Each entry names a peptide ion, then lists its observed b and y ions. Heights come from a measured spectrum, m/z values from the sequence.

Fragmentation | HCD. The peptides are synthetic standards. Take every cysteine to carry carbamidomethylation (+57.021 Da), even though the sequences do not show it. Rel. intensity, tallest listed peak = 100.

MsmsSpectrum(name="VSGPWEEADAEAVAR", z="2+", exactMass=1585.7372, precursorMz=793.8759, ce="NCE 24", peaks={175.119: (5.9, "y1+"), 187.108: (3.2, "b2+"), 244.129: (1.6, "b3+"), 246.156: (17.7, "y2+"), 341.182: (1.7, "b4+"), 345.224: (7.6, "y3+"), 416.262: (14.5, "y4+"), 527.261: (8.7, "b5+"), 545.304: (10.7, "y5+"), 616.341: (17.2, "y6+"), 623.789: (3.4, "y11++"), 656.304: (13.6, "b6+"), 672.315: (86.9, "y12++"), 700.826: (100.0, "y13++"), 731.368: (32.4, "y7+"), 744.342: (31.4, "y14++"), 802.405: (51.9, "y8+"), 856.384: (5.4, "b8+"), 931.448: (66.2, "y9+"), 971.411: (4.2, "b9+"), 1042.448: (3.5, "b10+"), 1060.491: (39.9, "y10+"), 1171.490: (3.0, "b11+"), 1242.527: (3.2, "b12+"), 1246.570: (11.1, "y11+"), 1341.596: (2.4, "b13+"), 1343.623: (3.3, "y12+"), 1400.644: (5.1, "y13+"), 1412.633: (0.6, "b14+"), 1487.676: (2.0, "y14+")})

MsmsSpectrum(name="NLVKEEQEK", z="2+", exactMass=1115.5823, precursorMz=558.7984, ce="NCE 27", peaks={147.113: (26.7, "y1+"), 228.134: (77.0, "b2+"), 276.155: (7.6, "y2+"), 327.203: (42.8, "b3+"), 395.701: (7.1, "y6++"), 404.214: (8.5, "y3+"), 445.235: (45.8, "y7++"), 485.746: (1.8, "b8++"), 501.777: (22.7, "y8++"), 533.257: (12.3, "y4+"), 584.340: (5.7, "b5+"), 662.299: (38.5, "y5+"), 713.383: (6.1, "b6+"), 790.394: (100.0, "y6+"), 841.441: (7.6, "b7+"), 889.463: (98.4, "y7+"), 970.484: (10.5, "b8+"), 1002.547: (2.1, "y8+")})

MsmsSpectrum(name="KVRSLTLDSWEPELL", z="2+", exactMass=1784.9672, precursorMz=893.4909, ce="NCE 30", peaks={132.102: (2.3, "y1+"), 228.171: (0.5, "b2+"), 245.186: (20.4, "y2+"), 374.229: (3.3, "y3+"), 384.272: (3.0, "b3+"), 457.277: (1.6, "b8++"), 471.281: (100.0, "y4+"), 500.793: (2.4, "b9++"), 584.388: (4.2, "b5+"), 593.833: (7.7, "b10++"), 600.324: (5.8, "y5+"), 658.354: (33.0, "b11++"), 685.436: (3.2, "b6+"), 706.880: (12.8, "b12++"), 771.402: (43.9, "b13++"), 786.403: (1.0, "y6+"), 798.520: (7.4, "b7+"), 827.944: (29.8, "b14++"), 873.435: (1.2, "y7+"), 913.547: (23.6, "b8+"), 1000.579: (6.1, "b9+"), 1186.658: (15.9, "b10+"), 1315.678: (78.4, "y11+"), 1315.700: (78.4, "b11+")})

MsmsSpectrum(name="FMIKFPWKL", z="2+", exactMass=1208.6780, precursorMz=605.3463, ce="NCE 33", peaks={132.102: (8.2, "y1+"), 260.197: (77.1, "y2+"), 279.116: (100.0, "b2+"), 392.200: (11.6, "b3+"), 409.750: (7.3, "y6++"), 446.276: (14.3, "y3+"), 466.292: (7.0, "y7++"), 520.295: (17.8, "b4+"), 531.812: (6.2, "y8++"), 539.799: (3.4, "b8++"), 543.329: (88.7, "y4+"), 667.364: (42.5, "b5+"), 690.397: (57.4, "y5+"), 764.416: (13.6, "b6+"), 818.492: (65.2, "y6+"), 931.576: (77.7, "y7+"), 950.496: (28.9, "b7+"), 1062.617: (14.6, "y8+")})

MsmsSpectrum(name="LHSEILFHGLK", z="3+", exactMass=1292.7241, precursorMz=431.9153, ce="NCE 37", peaks={147.113: (42.0, "y1+"), 227.642: (19.3, "y4++"), 251.150: (100.0, "b2+"), 260.197: (9.8, "y2+"), 301.176: (4.8, "y5++"), 317.218: (64.8, "y3+"), 338.182: (14.8, "b3+"), 357.719: (2.8, "y6++"), 414.261: (1.1, "y7++"), 454.277: (62.5, "y4+"), 467.225: (61.3, "b4+"), 489.264: (1.5, "b8++"), 517.775: (1.8, "b9++"), 522.298: (0.6, "y9++"), 580.309: (28.6, "b5+"), 590.827: (0.4, "y10++"), 601.346: (36.3, "y5+"), 693.393: (4.5, "b6+"), 714.430: (21.4, "y6+"), 827.514: (8.2, "y7+"), 840.461: (2.0, "b7+"), 956.556: (1.0, "y8+"), 1043.588: (1.3, "y9+")})

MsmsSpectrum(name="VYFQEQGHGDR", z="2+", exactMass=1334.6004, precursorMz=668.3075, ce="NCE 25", peaks={175.119: (10.0, "y1+"), 263.139: (37.9, "b2+"), 290.146: (2.9, "y2+"), 347.167: (15.0, "y3+"), 399.678: (0.6, "y7++"), 410.207: (7.0, "b3+"), 463.707: (9.7, "y8++"), 484.226: (9.0, "y4+"), 537.242: (100.0, "y9++"), 538.266: (4.3, "b4+"), 541.248: (24.1, "y5+"), 618.773: (41.3, "y10++"), 667.309: (6.6, "b5+"), 669.306: (24.3, "y6+"), 795.367: (3.3, "b6+"), 798.349: (31.3, "y7+"), 852.389: (1.4, "b7+"), 926.407: (26.6, "y8+"), 989.448: (6.3, "b8+"), 1046.469: (1.4, "b9+"), 1073.476: (41.1, "y9+"), 1161.496: (5.1, "b10+"), 1236.539: (2.6, "y10+")})

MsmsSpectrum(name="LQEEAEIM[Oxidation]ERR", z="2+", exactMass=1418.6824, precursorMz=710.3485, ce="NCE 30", peaks={175.119: (73.5, "y1+"), 242.150: (80.5, "b2+"), 331.220: (100.0, "y2+"), 371.193: (26.2, "b3+"), 460.735: (38.6, "y7++"), 500.235: (18.2, "b4+"), 525.256: (28.2, "y8++"), 571.272: (6.7, "b5+"), 607.298: (6.6, "y4+"), 653.806: (15.8, "y10++"), 700.315: (33.2, "b6+"), 720.382: (22.8, "y5+"), 1089.477: (8.5, "b9+"), 1178.547: (9.0, "y9+"), 1245.578: (10.1, "b10+")})

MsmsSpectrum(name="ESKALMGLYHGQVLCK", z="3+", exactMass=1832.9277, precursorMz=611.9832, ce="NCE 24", peaks={147.113: (12.3, "y1+"), 173.092: (34.0, "b3++"), 307.143: (21.4, "y2+"), 420.228: (7.0, "y3+"), 421.221: (44.1, "y7++"), 502.753: (7.5, "y8++"), 587.805: (36.3, "y10++"), 594.298: (12.3, "b11++"), 653.326: (50.1, "y11++"), 660.339: (33.1, "b6+"), 704.376: (50.0, "y6+"), 709.868: (62.7, "y12++"), 745.386: (100.0, "y13++"), 809.434: (23.7, "y14++"), 830.444: (9.4, "b8+"), 841.435: (22.9, "y7+"), 993.507: (9.0, "b9+")})

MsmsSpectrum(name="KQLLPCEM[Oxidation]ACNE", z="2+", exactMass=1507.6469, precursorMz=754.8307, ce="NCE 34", peaks={148.060: (18.5, "y1+"), 257.161: (18.7, "b2+"), 262.103: (21.8, "y2+"), 370.245: (35.1, "b3+"), 422.134: (10.8, "y3+"), 483.329: (100.0, "b4+"), 493.171: (2.7, "y4+"), 640.207: (2.4, "y5+"), 740.412: (5.2, "b6+"), 869.455: (9.4, "b7+"), 1016.490: (5.9, "b8+"), 1026.333: (26.6, "y8+"), 1087.527: (8.1, "b9+"), 1247.558: (4.6, "b10+")})

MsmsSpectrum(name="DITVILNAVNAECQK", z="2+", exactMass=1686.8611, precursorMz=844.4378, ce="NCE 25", peaks={147.113: (6.9, "y1+"), 229.118: (13.0, "b2+"), 275.171: (5.3, "y2+"), 330.166: (35.2, "b3+"), 429.234: (66.5, "b4+"), 435.202: (29.5, "y3+"), 542.318: (57.1, "b5+"), 564.245: (20.6, "y4+"), 573.782: (2.9, "y10++"), 630.324: (6.0, "y11++"), 635.282: (19.1, "y5+"), 655.403: (16.2, "b6+"), 679.858: (4.0, "y12++"), 730.382: (3.6, "y13++"), 749.325: (53.1, "y6+"), 769.445: (4.9, "b7+"), 840.483: (27.6, "b8+"), 848.393: (51.0, "y7+"), 919.430: (37.4, "y8+"), 939.551: (8.8, "b9+"), 1033.473: (100.0, "y9+"), 1053.594: (1.1, "b10+"), 1124.631: (9.7, "b11+"), 1146.557: (91.2, "y10+"), 1253.674: (1.3, "b12+"), 1259.641: (66.2, "y11+"), 1358.710: (7.5, "y12+"), 1413.704: (0.7, "b13+"), 1459.757: (3.8, "y13+"), 1541.763: (0.6, "b14+")})